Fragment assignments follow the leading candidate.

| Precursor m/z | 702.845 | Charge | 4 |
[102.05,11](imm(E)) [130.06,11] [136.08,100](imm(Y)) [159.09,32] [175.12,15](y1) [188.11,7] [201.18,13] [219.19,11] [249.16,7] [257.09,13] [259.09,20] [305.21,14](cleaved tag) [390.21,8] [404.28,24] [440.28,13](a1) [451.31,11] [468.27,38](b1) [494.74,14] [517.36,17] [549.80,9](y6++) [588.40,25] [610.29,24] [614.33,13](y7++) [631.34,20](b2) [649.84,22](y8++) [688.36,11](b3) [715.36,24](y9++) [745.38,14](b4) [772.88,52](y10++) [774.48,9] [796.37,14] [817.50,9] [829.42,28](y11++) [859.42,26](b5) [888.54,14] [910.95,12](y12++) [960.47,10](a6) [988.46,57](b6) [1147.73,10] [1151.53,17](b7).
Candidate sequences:
- [+304.2054]-YYGGNEYIDMAETLC[+45.9877]QK[+304.2054]R (0.99)
Modifications: an iTRAQ 8-plex tag on the N-terminus, methylthio (MMTS) blocking on C15 and an iTRAQ 8-plex tag on K17; Calculated mass: 2807.3542 Da; Matched intensity: 63%; Observed mass: 2807.351 Da

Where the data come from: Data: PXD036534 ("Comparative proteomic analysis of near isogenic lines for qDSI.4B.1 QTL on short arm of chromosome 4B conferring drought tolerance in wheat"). This sample is of Triticum aestivum origin. Sample conditions: strain: near-isogenic line pair qDSI.4B.1-8; material: flag leaf; time: 7 days after anthesis; fraction: 8. Digested with trypsin. Run on Q Exactive HF.